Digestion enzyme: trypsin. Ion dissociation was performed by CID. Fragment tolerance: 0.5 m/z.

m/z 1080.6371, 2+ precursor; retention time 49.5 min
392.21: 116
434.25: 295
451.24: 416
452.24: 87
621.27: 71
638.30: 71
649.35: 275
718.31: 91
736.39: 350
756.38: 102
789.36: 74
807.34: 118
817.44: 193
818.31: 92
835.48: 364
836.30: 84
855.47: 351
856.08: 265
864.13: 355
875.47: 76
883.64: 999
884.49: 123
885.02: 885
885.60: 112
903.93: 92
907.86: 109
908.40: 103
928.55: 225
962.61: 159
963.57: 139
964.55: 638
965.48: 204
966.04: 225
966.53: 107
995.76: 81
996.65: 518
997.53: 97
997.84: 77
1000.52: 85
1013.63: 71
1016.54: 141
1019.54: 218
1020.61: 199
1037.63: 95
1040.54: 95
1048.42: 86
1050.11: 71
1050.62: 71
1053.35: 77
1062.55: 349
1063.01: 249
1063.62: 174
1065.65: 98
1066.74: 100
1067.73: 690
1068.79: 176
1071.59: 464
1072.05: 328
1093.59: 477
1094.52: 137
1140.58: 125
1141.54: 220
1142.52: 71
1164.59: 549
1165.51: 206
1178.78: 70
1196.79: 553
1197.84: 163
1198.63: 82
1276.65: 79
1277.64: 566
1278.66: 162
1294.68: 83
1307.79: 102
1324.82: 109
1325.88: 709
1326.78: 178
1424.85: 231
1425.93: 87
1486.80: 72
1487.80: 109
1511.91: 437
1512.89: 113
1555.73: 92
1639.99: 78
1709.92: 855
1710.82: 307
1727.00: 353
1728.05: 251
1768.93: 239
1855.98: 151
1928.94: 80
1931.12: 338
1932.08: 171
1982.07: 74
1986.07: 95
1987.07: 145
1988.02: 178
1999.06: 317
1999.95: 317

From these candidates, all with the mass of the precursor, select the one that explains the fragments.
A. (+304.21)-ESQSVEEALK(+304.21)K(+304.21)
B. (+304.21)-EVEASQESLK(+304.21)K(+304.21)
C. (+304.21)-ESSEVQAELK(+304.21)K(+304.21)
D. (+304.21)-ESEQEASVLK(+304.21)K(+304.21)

Pick A, (+304.21)-ESQSVEEALK(+304.21)K(+304.21).

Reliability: secure, 99%
What each peak is:
434.25,b1
451.24,y1
452.24,y1 13C
621.27,a3
649.35,b3
718.31,b4-H2O
736.39,b4
756.38,y8^2+
817.44,b5-H2O
818.31,b5-H2O 13C
835.48,b5
836.30,b5 13C
864.13,y10^2+
883.64,y2
884.49,y2 13C
964.55,b6
965.48,b6 13C
996.65,y3
997.53,y3 13C
1050.62,y4-NH3
1067.73,y4
1068.79,y4 13C
1071.59,parent-H2O^2+
1093.59,b7
1094.52,b7 13C
1164.59,b8
1165.51,b8 13C
1178.78,y5-H2O
1196.79,y5
1197.84,y5 13C
1277.64,b9
1278.66,b9 13C
1307.79,y6-H2O
1325.88,y6
1326.78,y6 13C
1424.85,y7
1425.93,y7 13C
1511.91,y8
1512.89,y8 13C
1639.99,y9
1709.92,b10
1710.82,b10 13C
1727.00,y10
1728.05,y10 13C